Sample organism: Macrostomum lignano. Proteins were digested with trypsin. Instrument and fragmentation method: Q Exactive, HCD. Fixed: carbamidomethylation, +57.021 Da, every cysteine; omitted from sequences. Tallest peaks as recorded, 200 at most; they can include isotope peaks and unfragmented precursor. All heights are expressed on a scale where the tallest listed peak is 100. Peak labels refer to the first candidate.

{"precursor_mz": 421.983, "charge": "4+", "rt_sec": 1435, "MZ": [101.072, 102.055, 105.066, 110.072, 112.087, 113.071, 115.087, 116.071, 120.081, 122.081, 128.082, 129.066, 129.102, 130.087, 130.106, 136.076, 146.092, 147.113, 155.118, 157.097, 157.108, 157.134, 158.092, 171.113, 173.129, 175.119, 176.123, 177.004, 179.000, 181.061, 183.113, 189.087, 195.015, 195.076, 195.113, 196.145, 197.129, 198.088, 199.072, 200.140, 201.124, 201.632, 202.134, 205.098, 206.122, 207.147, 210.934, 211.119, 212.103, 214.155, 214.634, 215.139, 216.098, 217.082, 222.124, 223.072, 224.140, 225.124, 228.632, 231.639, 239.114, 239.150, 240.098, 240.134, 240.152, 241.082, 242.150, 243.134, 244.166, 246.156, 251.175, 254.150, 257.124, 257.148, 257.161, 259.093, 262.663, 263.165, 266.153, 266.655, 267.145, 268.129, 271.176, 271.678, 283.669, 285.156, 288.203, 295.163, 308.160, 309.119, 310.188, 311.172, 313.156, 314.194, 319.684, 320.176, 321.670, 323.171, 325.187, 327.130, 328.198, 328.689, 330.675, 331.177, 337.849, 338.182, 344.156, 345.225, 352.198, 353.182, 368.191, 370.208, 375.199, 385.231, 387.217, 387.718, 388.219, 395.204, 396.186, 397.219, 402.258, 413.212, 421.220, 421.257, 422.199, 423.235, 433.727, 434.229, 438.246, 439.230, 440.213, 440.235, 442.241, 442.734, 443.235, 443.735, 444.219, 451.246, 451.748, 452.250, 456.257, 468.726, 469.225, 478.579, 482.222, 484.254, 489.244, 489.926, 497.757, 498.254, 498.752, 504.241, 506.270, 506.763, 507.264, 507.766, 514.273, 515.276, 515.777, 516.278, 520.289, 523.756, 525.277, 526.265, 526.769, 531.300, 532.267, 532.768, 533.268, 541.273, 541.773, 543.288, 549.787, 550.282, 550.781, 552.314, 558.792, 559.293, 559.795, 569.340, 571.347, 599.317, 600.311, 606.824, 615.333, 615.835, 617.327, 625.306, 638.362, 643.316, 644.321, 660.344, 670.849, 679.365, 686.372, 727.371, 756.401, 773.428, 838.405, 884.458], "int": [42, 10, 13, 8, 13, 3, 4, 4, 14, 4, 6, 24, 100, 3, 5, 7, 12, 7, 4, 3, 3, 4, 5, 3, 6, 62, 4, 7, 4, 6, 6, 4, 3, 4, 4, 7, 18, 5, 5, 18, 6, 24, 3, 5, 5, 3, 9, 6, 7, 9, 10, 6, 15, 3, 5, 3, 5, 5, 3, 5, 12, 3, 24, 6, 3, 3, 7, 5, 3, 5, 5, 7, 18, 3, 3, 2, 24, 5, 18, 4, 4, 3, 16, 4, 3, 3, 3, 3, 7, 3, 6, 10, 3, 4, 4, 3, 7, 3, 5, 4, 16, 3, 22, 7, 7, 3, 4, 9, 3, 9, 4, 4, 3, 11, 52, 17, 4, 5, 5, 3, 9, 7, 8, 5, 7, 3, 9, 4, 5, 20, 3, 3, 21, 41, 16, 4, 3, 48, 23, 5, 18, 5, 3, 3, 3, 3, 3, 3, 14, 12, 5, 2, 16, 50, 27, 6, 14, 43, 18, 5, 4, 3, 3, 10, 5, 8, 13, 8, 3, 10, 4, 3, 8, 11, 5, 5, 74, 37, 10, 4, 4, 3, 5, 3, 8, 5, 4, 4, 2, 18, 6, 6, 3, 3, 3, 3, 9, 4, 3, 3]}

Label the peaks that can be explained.
y1+ +R	175.119
y3+ +AR	402.258
y3++	201.632
y4+ +E	531.300
y4++	266.153
y5+ +E	660.344
y5++	330.675
y6+ +L	773.428
y6++	387.217
y7++ +Q	451.246
y8++ +Q	515.276
y9++ +S	558.792
y10++ +L	615.333
y11++ +Q	679.365
b2+ +AK	200.140
b3+ +Q	328.198
b4+ +Q	456.257
b4++	228.632
b5+ +L	569.340
b6++ +S	328.689
y1-H2O+	157.108
y1-NH3+	158.092
y2-NH3+	314.194
y3-NH3+	385.231
y4-NH3+	514.273
y4-H2O++	257.148
y5-NH3+	643.316
y5-H2O++	321.670
y6-NH3+	756.401
y7-NH3+	884.458
y7-H2O++	442.241
y7-NH3++	442.734
y8-H2O++	506.270
y8-NH3++	506.763
y9-H2O++	549.787
y9-NH3++	550.282
y10-NH3++	606.824
y11-NH3++	670.849
b2-NH3+	183.113
b3-H2O+	310.188
b3-NH3+	311.172
b4-H2O+	438.246
b4-NH3+	439.230
b5-NH3+	552.314
b6-H2O+	638.362
b6-H2O++	319.684
b6-NH3++	320.176
int LS-CO	173.129
int SQ-H2O	198.088
int LS	201.124
int QL-CO	214.155
int LE-CO	215.139
int SQ	216.098
int LE-H2O	225.124
int EE-H2O	241.082
int QL	242.150
int LE	243.134
int QQ	257.124
int KQ	257.161
int EE	259.093
int SQQ	344.156
int QQL	370.208
imm(Q)	101.072
imm(E)	102.055
imm(R-NH3)	112.087
y1+ iso1	176.123
y3++ iso1	202.134
y4++ iso1	266.655
y5++ iso1	331.177
y6++ iso1	387.718
y6++ iso2	388.219
b4-NH3+ iso1	440.235
y7-NH3++ iso1	443.235
y7-NH3++ iso2	443.735
y7++ iso1	451.748
y7++ iso2	452.250
y8-NH3++ iso1	507.264
y8-NH3++ iso2	507.766
y8++ iso1	515.777
y8++ iso2	516.278
y9-NH3++ iso1	550.781
y9++ iso1	559.293
y9++ iso2	559.795
y10++ iso1	615.835
y5-NH3+ iso1	644.321

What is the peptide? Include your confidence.
AKQQLSQQLEEARR
Est. probability: 98%
Alternative assignments: none found